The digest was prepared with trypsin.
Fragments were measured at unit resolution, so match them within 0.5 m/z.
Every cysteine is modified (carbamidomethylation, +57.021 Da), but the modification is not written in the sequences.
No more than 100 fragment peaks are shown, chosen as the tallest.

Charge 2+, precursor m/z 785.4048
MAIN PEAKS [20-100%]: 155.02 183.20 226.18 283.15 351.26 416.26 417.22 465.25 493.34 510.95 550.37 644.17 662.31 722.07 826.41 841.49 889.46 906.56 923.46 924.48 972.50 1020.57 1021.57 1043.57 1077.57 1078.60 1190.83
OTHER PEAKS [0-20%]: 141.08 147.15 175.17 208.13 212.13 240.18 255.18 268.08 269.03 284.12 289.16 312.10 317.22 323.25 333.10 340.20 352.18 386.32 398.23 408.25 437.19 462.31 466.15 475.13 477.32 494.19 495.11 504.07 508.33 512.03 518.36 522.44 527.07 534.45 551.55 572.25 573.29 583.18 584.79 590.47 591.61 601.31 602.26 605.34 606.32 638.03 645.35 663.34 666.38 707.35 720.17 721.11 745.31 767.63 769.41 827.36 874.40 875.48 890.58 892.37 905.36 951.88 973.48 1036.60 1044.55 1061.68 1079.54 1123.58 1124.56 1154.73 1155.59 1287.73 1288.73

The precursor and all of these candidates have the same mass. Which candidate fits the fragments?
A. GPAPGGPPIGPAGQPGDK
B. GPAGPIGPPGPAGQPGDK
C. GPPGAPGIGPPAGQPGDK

B = GPAGPIGPPGPAGQPGDK. In terms of matched b and y ions, the counts are 14 for A, 19 for B and 13 for C.

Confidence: 0.99
Matched peaks: y1 147.15 | b2 155.02 | b3-H2O 208.13 | b3 226.18 | a4 255.18 | b4 283.15 | y4-H2O 398.23 | y4 416.26 | y4 isotope 417.22 | y10++ 462.31 | b6 493.34 | y11++ 510.95 | a7 522.44 | b7 550.37 | y6 601.31 | y8 769.41 | y9 826.41 | y9 isotope 827.36 | y10 923.46 | y10 isotope 924.48 | y11 1020.57 | y11 isotope 1021.57 | y12 1077.57 | y12 isotope 1078.60 | b14 1154.73 | y14 1287.73 | y14 isotope 1288.73